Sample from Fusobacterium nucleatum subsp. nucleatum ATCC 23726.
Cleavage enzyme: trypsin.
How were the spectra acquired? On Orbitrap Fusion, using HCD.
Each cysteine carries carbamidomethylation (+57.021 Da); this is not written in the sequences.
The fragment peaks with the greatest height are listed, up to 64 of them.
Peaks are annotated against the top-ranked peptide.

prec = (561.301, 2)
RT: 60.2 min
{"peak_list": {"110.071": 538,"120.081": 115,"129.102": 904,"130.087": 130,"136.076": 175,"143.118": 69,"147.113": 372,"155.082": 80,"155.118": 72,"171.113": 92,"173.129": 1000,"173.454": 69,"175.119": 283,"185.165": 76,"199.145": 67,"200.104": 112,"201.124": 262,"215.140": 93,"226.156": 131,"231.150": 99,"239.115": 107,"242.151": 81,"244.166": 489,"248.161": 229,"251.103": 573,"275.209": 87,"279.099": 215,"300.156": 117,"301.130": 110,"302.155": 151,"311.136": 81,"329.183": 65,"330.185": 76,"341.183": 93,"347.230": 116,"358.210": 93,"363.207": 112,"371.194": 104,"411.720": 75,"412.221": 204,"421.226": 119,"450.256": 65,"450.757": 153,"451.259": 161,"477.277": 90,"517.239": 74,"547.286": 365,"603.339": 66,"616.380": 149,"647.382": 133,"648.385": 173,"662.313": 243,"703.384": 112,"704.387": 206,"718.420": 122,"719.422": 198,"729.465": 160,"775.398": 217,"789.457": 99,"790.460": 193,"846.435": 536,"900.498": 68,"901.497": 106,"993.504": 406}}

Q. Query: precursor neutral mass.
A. Mass (neutral) 1120.587 Da, computed as (m/z − 1.00728) × 2.

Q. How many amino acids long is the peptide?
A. Length: 10 residues.

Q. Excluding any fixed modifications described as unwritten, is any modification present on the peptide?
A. None.

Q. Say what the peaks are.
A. 846.44 [y8], 993.50 [y9], 547.29 [y5], 175.12 [y1], 662.31 [y6], 775.40 [y7], 120.08 [Imm-F], 330.19 [b3-NH3]

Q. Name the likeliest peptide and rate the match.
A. KFALDAVSDR
Posterior probability: 0.99
Alternative assignments: none in contention

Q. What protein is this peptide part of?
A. Putative iron-sulfur cluster-binding protein (HMPREF0397_1653, D5REL8), residues 402 to 411.

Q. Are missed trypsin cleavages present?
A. Yes; the enzyme missed 1, after K1.